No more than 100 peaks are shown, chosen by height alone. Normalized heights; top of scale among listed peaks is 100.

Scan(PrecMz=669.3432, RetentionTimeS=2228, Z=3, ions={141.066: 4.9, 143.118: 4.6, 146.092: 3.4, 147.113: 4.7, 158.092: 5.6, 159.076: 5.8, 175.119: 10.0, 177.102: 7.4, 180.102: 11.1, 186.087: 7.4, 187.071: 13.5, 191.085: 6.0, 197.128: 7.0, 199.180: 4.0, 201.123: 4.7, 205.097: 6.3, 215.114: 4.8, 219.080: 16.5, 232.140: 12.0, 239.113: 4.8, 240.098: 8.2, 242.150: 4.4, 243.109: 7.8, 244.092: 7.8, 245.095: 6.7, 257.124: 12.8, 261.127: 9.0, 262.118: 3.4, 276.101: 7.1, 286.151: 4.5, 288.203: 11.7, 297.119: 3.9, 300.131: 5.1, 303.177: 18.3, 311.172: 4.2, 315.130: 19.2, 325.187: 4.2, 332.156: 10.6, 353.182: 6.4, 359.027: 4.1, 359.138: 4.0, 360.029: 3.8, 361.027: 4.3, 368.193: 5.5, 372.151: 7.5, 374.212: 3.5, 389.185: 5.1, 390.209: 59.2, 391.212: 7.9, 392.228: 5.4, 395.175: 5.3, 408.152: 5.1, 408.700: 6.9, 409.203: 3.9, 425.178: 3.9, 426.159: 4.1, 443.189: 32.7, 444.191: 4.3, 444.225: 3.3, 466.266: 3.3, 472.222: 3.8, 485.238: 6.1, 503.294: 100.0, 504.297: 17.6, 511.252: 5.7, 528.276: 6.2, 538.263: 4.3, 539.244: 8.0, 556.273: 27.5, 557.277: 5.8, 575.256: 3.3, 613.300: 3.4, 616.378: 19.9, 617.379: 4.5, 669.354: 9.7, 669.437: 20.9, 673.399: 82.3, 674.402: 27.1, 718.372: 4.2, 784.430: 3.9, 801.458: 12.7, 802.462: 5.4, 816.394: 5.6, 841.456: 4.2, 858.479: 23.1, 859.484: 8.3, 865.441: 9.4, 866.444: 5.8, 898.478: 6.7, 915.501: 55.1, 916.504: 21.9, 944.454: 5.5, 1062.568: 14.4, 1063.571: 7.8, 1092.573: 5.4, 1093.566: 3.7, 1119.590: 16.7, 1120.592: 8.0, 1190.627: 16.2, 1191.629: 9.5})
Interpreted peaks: 175.119 = y1, 232.140 = y2, 303.177 = y3, 390.209 = y4, 503.294 = y5, 616.378 = y6, 673.399 = y7, 801.458 = y8, 858.479 = y9, 915.501 = y10, 1062.568 = y11, 1119.590 = y12, 1190.627 = y13, 187.071 = b2, 315.130 = b3, 443.189 = b4, 556.273 = b5, 816.394 = b7, 944.454 = b9, 158.092 = y1-NH3, 215.114 = y2-NH3, 286.151 = y3-NH3, 784.430 = y8-NH3, 392.228 = y8-H2O++, 841.456 = y9-NH3, 898.478 = y10-NH3, 297.119 = b3-H2O, 425.178 = b4-H2O, 426.159 = b4-NH3, 538.263 = b5-H2O, 539.244 = b5-NH3, 159.076 = a2, 528.276 = a5, 177.102 = int GF-CO, 186.087 = int GQ, 191.085 = int M(ox)A-CO, 201.123 = int LS, 205.097 = int GF, 219.080 = int M(ox)A, 242.150 = int QI, 243.109 = int GGQ, 244.092 = int DQ, 257.124 = int QQ, 261.127 = int IM(ox), 262.118 = int GFG, 276.101 = int M(ox)AG, 300.131 = int GGQG, 372.151 = int DQQ, 374.212 = int IIM(ox), 389.185 = int IM(ox)AG, 485.238 = int DQQI, 391.212 = y4 isotope, 444.191 = b4 isotope, 504.297 = y5 isotope, 557.277 = b5 isotope, 617.379 = y6 isotope, 674.402 = y7 isotope, 802.462 = y8 isotope, 859.484 = y9 isotope, 916.504 = y10 isotope, 1063.571 = y11 isotope, 1120.592 = y12 isotope, 1191.629 = y13 isotope
Proposed peptide: ADQQIIM(ox)AGFGGQGILSAGR, probability 99%
Modifications: oxidation on M7; Molecular formula: C85H140N26O28S; Monoisotopic mass: 2005.0051 Da; Precursor error: +1.3 ppm; Bonds covered: 17 of 19; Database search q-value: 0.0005; From protein: Pyruvate/ketoisovalerate oxidoreductase, catalytic domain-containing protein (Cthe_0864, A3DDR9); Position in protein: 2-21; Organism: Acetivibrio thermocellus; Order not shown by the fragments: A1-D2, I6-M7

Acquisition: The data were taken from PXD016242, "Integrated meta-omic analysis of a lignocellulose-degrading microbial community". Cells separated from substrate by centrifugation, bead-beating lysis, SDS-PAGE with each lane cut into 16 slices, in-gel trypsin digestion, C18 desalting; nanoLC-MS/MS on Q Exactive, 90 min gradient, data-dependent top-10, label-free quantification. Protease used: trypsin. Acquisition details: instrument Q Exactive, fragmentation HCD.